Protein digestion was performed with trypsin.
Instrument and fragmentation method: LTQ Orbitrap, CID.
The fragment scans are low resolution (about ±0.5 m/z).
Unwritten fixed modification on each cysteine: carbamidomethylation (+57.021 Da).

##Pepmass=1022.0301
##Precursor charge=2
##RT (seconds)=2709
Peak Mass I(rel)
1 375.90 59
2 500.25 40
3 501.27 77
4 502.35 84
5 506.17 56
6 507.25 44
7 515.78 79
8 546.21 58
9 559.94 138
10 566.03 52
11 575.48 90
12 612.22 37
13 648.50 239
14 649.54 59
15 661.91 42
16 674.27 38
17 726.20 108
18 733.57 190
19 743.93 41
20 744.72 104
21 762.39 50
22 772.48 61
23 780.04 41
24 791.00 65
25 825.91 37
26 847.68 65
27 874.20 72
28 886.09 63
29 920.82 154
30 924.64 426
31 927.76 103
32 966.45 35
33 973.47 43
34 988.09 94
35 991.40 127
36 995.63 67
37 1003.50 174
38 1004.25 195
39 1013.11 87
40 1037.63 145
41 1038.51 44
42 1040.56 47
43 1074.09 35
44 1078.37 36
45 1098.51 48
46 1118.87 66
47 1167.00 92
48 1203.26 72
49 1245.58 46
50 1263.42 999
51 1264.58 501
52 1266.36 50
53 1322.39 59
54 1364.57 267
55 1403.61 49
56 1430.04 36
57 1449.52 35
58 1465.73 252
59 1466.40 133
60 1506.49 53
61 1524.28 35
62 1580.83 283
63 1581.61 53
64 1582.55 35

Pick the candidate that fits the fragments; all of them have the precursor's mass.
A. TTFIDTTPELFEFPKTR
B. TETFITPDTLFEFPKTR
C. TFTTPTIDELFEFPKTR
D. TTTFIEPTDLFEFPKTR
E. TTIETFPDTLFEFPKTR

Best fit: A

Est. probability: 0.99
Peak annotations:
ion	m/z
y4	501.27
y5	648.50
y5 isotope	649.54
y12^2+	733.57
b7-H2O	762.39
y13^2+	791.00
y14^2+	847.68
y15^2+	920.82
y7	924.64
precursor-H2O^2+	1013.11
y8	1037.63
y8 isotope	1038.51
y10-H2O	1245.58
y10	1263.42
y10 isotope	1264.58
y11	1364.57
y12	1465.73
y13	1580.83